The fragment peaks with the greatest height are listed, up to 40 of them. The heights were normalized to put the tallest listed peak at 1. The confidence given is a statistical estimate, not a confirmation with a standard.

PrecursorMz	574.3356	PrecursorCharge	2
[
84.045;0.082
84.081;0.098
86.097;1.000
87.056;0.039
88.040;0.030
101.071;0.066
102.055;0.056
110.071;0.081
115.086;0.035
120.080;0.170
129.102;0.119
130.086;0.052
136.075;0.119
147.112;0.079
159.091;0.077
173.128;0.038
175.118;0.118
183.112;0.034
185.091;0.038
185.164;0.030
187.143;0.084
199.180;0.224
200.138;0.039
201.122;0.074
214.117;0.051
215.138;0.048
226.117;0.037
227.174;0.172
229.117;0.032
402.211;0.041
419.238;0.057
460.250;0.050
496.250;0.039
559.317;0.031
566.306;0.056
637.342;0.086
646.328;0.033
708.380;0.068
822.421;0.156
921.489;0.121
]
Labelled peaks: 175.118 [y1] | 419.238 [y3] | 566.306 [y4] | 637.342 [y5] | 708.380 [y6] | 822.421 [y7] | 921.489 [y8] | 227.174 [b2] | 402.211 [y3-NH3] | 199.180 [a2] | 214.117 [internal VN] | 86.097 [immonium L/I] | 87.056 [immonium N] | 120.080 [immonium F]
Best match: LLVNAAFPFR
Chance of being right: 0.99
Share of listed intensity explained: 61% | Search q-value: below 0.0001 | Species: Sparus aurata | Measured neutral mass: 1146.657 Da

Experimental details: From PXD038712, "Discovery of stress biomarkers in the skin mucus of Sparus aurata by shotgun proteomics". Species: Sparus aurata. Experimental condition: material: skin mucus; treatment: hypoxia. Proteins were cut into peptides with trypsin. What were the spectra measured on? Q Exactive.